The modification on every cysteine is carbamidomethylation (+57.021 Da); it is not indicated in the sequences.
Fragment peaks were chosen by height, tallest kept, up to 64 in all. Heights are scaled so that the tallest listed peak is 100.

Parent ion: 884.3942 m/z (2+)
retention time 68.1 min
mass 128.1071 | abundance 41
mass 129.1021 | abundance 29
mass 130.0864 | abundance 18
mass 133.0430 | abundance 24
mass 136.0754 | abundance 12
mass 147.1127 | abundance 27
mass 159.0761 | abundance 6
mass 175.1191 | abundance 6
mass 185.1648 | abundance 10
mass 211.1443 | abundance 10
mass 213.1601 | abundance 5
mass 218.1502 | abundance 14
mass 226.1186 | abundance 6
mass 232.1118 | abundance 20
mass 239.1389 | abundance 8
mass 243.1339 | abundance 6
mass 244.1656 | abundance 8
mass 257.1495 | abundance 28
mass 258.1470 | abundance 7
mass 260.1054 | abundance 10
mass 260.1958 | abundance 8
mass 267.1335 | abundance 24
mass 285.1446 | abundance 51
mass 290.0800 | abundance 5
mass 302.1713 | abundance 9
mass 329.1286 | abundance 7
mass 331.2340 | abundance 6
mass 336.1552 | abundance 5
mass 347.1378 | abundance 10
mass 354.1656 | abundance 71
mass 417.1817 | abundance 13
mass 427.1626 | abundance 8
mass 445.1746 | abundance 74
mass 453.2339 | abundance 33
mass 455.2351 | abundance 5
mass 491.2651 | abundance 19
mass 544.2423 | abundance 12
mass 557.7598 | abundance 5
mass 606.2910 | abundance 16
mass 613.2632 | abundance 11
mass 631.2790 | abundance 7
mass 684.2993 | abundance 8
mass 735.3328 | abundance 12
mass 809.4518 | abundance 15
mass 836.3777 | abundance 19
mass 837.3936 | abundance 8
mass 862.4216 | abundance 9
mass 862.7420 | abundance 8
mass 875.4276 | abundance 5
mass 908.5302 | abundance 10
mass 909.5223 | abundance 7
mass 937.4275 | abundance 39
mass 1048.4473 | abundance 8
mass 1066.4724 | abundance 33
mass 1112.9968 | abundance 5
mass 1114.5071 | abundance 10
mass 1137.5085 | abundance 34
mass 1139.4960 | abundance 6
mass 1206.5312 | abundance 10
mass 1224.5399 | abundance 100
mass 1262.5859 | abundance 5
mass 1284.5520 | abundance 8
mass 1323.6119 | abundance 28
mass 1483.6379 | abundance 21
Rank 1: [+42.0106]-IECVSAETTEDCIAK (prob. 0.75); none of these (prob. 0.25)
Observed mass: 1766.774 Da
Annotation: 147.11 is y1, 218.15 is y2, 331.23 is y3, 491.27 is y4, 606.29 is y5, 735.33 is y6, 836.38 is y7, 937.43 is y8, 1066.47 is y9, 1137.51 is y10, 1224.54 is y11, 1323.61 is y12, 1483.64 is y13, 285.14 is b2, 445.17 is b3, 544.24 is b4, 631.28 is b5, 129.10 is y1-H2O, 130.09 is y1-NH3, 1206.53 is y11-H2O, 267.13 is b2-H2O, 427.16 is b3-H2O, 613.26 is b5-H2O, 684.30 is b6-H2O, 128.11 is a1, 257.15 is a2, 417.18 is a3, 159.08 is int SA, 232.11 is int CV-CO, 258.15 is int VSA, 260.11 is int CV, 290.08 is int EC, 329.13 is int CVS-H2O, 347.14 is int CVS, 133.04 is imm(C(cam))

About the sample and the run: Organism(s): Homo sapiens. Sample conditions: material: wound fluid; clinical group: fingertip amputation wound; treatment: silicone finger cap. Peptides were produced with trypsin as the protease. Recorded on Q Exactive HF.